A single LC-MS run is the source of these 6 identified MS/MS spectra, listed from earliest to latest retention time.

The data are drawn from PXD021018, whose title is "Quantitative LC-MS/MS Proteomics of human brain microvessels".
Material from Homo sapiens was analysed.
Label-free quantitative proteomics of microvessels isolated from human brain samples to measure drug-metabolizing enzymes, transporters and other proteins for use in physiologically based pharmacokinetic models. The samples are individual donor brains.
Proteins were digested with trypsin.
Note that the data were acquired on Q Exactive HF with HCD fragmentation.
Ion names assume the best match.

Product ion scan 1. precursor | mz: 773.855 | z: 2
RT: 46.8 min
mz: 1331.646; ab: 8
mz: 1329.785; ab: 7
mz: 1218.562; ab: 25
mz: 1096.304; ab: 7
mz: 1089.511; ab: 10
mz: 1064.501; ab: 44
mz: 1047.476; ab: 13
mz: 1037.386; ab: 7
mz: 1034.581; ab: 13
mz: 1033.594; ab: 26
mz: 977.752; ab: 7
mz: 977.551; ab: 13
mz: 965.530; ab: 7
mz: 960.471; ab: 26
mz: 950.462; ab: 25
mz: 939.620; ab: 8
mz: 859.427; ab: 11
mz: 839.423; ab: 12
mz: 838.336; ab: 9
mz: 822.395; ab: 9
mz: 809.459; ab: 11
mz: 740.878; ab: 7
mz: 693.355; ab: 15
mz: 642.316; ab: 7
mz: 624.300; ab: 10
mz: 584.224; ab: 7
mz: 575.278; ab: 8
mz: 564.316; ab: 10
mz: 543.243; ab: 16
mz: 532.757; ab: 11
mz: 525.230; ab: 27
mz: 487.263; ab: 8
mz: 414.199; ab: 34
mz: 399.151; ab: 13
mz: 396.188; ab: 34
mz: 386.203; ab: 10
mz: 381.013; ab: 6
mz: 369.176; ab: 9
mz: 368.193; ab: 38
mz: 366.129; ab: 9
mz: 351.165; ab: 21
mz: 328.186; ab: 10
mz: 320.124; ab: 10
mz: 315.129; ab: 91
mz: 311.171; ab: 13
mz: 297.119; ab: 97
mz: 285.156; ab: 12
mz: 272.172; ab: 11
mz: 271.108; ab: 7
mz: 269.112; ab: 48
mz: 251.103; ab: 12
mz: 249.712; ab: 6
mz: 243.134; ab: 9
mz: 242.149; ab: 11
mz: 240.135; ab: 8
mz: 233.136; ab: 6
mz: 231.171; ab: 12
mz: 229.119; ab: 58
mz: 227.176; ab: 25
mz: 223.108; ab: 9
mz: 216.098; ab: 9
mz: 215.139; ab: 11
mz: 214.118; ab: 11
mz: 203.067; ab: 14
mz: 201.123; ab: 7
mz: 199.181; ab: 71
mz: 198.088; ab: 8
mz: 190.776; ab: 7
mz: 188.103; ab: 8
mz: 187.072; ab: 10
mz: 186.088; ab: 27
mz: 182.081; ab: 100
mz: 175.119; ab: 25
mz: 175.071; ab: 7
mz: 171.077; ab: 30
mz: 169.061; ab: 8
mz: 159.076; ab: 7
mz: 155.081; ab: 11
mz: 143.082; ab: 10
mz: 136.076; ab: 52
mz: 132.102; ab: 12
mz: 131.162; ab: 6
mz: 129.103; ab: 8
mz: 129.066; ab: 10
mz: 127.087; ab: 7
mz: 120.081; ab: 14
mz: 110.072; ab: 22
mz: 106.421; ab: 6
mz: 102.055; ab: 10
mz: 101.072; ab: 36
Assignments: y1 at 182.08, y2 at 269.11, b2 at 227.18, b5 at 564.32, b6 at 693.36, b7 at 822.40, b8 at 950.46, b9 at 1064.50, b9^2 at 532.76, y2-H2O at 251.10, y3-H2O at 366.13, b9-NH3 at 1047.48, a2 at 199.18, Imm-Q at 101.07, Imm-E at 102.06, Imm-H at 110.07, Imm-Y at 136.08
Best candidate: LLEAHEEQNVDSY
Match confidence: 0.99
Other candidates: -
Modified residues: none | Theoretical neutral mass: 1545.6947 Da | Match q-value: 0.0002

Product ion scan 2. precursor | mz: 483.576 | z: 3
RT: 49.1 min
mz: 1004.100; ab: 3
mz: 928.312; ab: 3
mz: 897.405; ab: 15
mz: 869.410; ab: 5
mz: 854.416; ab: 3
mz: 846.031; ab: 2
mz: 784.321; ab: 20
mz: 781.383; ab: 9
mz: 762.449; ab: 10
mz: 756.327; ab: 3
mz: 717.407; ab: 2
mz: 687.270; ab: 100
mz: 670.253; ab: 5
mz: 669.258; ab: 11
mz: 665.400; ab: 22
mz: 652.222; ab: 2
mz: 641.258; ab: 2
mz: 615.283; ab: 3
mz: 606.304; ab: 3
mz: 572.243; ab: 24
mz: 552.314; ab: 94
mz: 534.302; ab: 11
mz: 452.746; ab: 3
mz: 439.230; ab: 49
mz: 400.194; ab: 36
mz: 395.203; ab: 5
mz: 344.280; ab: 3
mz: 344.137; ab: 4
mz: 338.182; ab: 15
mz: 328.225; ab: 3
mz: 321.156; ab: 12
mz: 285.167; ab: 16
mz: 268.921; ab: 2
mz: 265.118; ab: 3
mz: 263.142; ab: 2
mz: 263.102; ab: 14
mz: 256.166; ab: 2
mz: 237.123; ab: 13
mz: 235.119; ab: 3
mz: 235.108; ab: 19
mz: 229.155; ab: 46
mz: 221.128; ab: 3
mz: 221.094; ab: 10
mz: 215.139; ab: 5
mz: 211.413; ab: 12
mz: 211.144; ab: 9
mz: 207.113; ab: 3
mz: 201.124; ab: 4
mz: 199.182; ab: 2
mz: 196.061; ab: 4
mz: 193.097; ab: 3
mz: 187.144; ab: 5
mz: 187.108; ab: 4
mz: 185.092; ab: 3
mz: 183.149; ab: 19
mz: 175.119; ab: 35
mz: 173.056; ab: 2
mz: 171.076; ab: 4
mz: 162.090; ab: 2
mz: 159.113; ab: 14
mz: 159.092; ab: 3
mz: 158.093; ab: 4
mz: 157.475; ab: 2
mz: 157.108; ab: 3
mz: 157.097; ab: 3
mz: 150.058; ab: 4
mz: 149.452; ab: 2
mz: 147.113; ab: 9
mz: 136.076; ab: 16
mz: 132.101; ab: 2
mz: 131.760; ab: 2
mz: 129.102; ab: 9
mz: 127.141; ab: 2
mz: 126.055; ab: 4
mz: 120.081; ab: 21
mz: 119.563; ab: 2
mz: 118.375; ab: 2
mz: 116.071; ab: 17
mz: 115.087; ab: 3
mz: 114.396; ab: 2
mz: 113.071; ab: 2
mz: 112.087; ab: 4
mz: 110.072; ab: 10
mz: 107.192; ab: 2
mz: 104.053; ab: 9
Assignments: y1 at 175.12, y2 at 338.18, y3 at 439.23, y4 at 552.31, y5 at 665.40, y6 at 762.45, b2 at 285.17, b3 at 400.19, b5 at 572.24, b6 at 687.27, b6^2 at 344.14, b7 at 784.32, b8 at 897.41, y1-H2O at 157.11, y1-NH3 at 158.09, y2-NH3 at 321.16, y4-H2O at 534.30, b6-H2O at 669.26, a7 at 756.33, a8 at 869.41, internal N[+0.9840]G at 173.06, internal PL-CO at 183.15, internal LT-CO at 187.14, internal PL at 211.14, internal LT at 215.14, internal TY-CO at 237.12, internal TY at 265.12, internal LLT at 328.23, Imm-R-NH3 at 112.09, Imm-Y at 136.08
Best candidate: RQN[+0.9840]GDDPLLTYR
Match confidence: 0.98
Other candidates: -
Modified residues: deamidation on N3 | Theoretical neutral mass: 1447.7056 Da | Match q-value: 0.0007

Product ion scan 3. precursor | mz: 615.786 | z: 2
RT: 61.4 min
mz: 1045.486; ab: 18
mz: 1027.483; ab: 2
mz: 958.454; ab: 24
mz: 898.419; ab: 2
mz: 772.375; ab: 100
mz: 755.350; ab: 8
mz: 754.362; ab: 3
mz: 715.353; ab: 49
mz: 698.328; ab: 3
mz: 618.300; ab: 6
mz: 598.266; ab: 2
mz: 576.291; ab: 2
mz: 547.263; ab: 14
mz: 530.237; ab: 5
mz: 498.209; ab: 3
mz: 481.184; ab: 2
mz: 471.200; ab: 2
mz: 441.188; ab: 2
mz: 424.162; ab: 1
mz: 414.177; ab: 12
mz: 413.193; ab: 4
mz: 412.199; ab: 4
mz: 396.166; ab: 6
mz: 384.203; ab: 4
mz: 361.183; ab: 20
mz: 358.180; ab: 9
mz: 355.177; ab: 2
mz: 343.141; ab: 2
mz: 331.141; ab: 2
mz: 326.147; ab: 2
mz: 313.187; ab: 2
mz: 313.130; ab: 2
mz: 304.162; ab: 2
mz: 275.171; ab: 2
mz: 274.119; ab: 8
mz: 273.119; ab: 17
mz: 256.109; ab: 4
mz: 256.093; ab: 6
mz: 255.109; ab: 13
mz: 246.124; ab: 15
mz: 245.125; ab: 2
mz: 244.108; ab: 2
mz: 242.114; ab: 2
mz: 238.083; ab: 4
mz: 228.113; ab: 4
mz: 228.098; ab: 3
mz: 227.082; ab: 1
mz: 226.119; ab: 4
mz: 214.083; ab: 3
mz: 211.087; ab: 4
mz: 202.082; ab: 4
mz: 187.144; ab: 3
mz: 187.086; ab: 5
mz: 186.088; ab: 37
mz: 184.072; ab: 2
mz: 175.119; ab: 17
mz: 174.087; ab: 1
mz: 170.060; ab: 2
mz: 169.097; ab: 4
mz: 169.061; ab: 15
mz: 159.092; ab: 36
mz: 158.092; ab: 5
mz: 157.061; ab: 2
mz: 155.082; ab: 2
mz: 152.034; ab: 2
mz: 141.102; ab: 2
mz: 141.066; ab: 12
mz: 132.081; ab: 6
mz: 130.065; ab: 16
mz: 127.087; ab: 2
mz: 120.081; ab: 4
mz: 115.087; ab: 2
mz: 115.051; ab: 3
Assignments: y1 at 175.12, y2 at 304.16, y3 at 361.18, y4 at 547.26, y5 at 618.30, y6 at 715.35, y6^2 at 358.18, y7 at 772.38, y8 at 958.45, y9 at 1045.49, b2 at 186.09, b3 at 273.12, y4-NH3 at 530.24, y6-NH3 at 698.33, y7-H2O at 754.36, y7-NH3 at 755.35, y9-H2O at 1027.48, b2-NH3 at 169.06, b3-H2O at 255.11, b3-NH3 at 256.09, b4-H2O at 441.19, b5-H2O at 498.21, a2 at 158.09, a3 at 245.13, internal GP-CO at 127.09, internal PA-CO at 141.10, internal GP at 155.08, internal PA at 169.10, internal NS-CO at 174.09, internal NS-H2O at 184.07, internal NS at 202.08, internal GPA at 226.12, internal WG at 244.11, internal SW-CO at 246.12, internal SW-H2O at 256.11, internal SW at 274.12, internal SWG-H2O at 313.13, internal SWG at 331.14, internal PAW at 355.18, internal WGPA at 412.20, Imm-W at 159.09
Best candidate: ANSWGPAWGER
Match confidence: 0.99
Other candidates: -
Modified residues: none | Theoretical neutral mass: 1229.5578 Da | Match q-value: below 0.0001

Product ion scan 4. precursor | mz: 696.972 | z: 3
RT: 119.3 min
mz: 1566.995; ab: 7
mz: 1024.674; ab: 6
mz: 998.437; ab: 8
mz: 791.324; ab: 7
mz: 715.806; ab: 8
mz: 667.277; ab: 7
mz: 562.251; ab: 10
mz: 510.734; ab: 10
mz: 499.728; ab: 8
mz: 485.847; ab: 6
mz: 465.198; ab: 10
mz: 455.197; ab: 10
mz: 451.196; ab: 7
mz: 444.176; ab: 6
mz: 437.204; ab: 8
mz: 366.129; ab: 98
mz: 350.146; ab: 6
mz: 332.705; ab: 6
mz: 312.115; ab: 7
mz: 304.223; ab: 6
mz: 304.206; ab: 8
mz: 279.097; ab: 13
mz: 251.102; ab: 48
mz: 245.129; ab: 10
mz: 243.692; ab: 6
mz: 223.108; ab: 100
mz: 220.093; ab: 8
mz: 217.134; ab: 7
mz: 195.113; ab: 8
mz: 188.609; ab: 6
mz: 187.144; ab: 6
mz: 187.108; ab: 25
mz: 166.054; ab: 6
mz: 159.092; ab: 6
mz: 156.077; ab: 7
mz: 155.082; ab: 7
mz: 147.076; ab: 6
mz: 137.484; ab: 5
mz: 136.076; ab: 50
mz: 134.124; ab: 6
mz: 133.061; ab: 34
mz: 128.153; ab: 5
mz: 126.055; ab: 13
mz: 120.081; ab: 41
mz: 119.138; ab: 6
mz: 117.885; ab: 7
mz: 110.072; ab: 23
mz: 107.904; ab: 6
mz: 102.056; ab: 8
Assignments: y1 at 133.06, y2 at 220.09, y11^2 at 667.28, y12^2 at 715.81, b2 at 251.10, b3 at 366.13, b4 at 465.20, b5 at 562.25, a2 at 223.11, a4 at 437.20, internal PP at 195.11, internal PF-CO at 217.13, internal PF at 245.13, internal YD at 279.10, internal PDH at 350.15, internal PPME at 455.20, Imm-E at 102.06, Imm-H at 110.07, Imm-F at 120.08, Imm-Y at 136.08
Best candidate: SYDVPPPPMEPDHPFYSN
Match confidence: 0.90
Other candidates: -
Modified residues: none | Theoretical neutral mass: 2087.8935 Da | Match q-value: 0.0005

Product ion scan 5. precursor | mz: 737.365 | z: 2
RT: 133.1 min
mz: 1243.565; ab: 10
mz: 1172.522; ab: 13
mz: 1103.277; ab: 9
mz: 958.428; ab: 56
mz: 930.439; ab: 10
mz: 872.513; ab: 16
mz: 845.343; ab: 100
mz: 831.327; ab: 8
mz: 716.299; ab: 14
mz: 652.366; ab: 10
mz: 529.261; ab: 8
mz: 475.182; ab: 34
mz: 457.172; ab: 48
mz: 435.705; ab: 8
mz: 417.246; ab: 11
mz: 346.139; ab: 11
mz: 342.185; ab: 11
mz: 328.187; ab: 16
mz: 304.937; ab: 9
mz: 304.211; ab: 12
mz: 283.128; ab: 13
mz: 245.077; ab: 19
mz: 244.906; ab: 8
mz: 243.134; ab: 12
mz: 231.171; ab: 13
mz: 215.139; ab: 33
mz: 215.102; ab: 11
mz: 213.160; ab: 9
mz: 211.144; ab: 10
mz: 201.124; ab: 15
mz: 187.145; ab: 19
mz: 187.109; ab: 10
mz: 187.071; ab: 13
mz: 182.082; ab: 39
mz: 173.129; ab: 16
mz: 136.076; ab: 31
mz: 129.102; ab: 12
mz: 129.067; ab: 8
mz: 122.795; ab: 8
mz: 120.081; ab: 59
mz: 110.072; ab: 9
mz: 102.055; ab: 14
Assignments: y2 at 231.17, b7 at 716.30, b8 at 845.34, b9 at 958.43, b11 at 1172.52, b12 at 1243.57, y2-H2O at 213.16, internal LVD at 328.19, Imm-E at 102.06, Imm-H at 110.07, Imm-Y at 136.08
Best candidate: GHYTEGAELVDAVL
Match confidence: 0.90
Other candidates: -
Modified residues: none | Theoretical neutral mass: 1472.7147 Da | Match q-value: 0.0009

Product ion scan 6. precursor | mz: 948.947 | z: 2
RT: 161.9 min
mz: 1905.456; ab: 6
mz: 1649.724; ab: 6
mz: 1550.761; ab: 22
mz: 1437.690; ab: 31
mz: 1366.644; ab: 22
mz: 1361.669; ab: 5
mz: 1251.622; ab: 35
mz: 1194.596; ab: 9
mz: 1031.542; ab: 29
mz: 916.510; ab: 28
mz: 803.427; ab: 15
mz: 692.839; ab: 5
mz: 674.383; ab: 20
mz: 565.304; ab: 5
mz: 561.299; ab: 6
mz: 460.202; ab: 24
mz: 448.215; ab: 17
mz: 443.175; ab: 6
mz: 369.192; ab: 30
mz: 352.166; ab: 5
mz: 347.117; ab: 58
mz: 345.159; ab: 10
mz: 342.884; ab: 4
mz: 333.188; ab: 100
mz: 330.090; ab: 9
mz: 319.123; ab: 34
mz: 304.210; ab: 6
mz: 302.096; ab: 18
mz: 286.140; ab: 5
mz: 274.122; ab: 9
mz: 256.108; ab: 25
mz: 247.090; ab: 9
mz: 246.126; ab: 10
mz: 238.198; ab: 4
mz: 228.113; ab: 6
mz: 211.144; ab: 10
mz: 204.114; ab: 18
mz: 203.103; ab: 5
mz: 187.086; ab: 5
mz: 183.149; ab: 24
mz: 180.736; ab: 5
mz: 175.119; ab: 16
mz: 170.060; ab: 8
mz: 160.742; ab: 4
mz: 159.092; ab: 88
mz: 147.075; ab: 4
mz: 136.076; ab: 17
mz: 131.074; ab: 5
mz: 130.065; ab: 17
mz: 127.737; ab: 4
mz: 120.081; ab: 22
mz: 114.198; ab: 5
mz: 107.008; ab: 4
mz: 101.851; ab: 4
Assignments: y1 at 175.12, y3 at 333.19, y4 at 448.22, y5 at 561.30, y6 at 674.38, y7 at 803.43, y8 at 916.51, y9 at 1031.54, y10 at 1194.60, y11 at 1251.62, y12 at 1366.64, y13 at 1437.69, y14 at 1550.76, b2 at 347.12, b3 at 460.20, a2 at 319.12, internal C[+57.0215]L-CO at 246.13, internal C[+57.0215]L at 274.12, internal LDG at 286.14, internal C[+57.0215]LA at 345.16, Imm-Y at 136.08, Imm-W at 159.09
Best candidate: WC[+57.0215]LADGYDLEILDGTR
Match confidence: 0.99
Other candidates: -
Modified residues: carbamidomethylation on C2 | Theoretical neutral mass: 1895.8724 Da | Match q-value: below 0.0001